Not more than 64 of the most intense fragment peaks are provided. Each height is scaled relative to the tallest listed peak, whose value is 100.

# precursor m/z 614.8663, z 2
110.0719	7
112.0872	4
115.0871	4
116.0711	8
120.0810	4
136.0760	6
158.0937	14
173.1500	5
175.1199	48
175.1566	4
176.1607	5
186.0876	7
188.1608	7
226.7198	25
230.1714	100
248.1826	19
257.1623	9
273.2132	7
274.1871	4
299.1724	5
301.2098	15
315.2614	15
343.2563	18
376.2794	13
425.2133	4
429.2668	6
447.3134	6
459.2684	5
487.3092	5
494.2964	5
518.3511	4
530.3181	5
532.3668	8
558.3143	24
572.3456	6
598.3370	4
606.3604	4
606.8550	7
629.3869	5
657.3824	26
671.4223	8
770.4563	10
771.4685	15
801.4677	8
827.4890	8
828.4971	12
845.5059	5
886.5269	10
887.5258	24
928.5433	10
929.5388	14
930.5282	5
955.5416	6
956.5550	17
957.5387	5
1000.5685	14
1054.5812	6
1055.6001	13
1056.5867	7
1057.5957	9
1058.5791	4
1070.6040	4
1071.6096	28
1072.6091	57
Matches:
* (tmt)-AQEVLGQVR (90%)
PTMs: a TMT 6/10/11-plex tag on the N-terminus; Chemical formula: C50[13C]4H94N15[15N]O16; Error: +3.4 ppm; Cleavages seen: 8 of 8; Precursor neutral mass: 1227.718 Da; Order taken from the database: none
Ion assignments: 112.09 immonium R-NH3; 158.09 y1-NH3; 175.12 y1; 230.17 cleaved tag; 257.16 y2-NH3; 273.21 a1; 274.19 y2; 299.17 int. LGQ; 301.21 b1; 429.27 b2; 459.27 y4; 530.32 a3; 558.31 b3; 572.35 y5; 606.36 prec-NH3^2+; 629.39 a4; 657.38 b4; 671.42 y6; 770.46 b5; 827.49 b6; 928.54 y8; 955.54 b7; 1054.58 b8

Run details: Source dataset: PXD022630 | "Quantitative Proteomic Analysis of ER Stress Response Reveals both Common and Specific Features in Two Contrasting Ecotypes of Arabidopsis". The origin of the sample is Arabidopsis thaliana. Recorded for this sample: material: whole seedlings. Cleaved with trypsin. These are HCD spectra acquired on Q Exactive.